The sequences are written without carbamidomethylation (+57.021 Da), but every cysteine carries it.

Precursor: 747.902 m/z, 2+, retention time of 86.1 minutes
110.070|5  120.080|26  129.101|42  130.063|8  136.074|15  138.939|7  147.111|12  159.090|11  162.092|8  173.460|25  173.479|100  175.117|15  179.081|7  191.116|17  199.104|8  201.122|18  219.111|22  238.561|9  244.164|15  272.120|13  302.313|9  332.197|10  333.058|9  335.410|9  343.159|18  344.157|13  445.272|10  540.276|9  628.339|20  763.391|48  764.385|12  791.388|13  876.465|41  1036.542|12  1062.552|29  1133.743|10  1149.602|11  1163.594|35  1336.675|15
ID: AFITWLSTGETIR, 0.99
Modifications: none; Matched intensity: 36%; Protein match: Transducin beta 2 (ROHU_019954, A0A498NA28); Protein positions: 146-158; Organism: Labeo rohita; Precursor neutral mass: 1493.789 Da; Residues the ladder does not order: A1-F2, S7-I12
Peaks accounted for:
120.080	immonium F
159.090	immonium W
175.117	y1
191.116	a2
219.111	b2
332.197	b3
763.391	y7
876.465	y8
1062.552	y9
1163.594	y10

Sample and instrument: Organism of origin: Labeo rohita. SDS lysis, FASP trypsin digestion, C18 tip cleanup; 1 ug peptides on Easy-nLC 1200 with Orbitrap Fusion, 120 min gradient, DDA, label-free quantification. Sample details: material: intestine tissue; treatment: vehicle (PBS injection); time: 48 hours post infection. For digestion, trypsin was used. How were the spectra acquired? On Orbitrap Fusion, using HCD.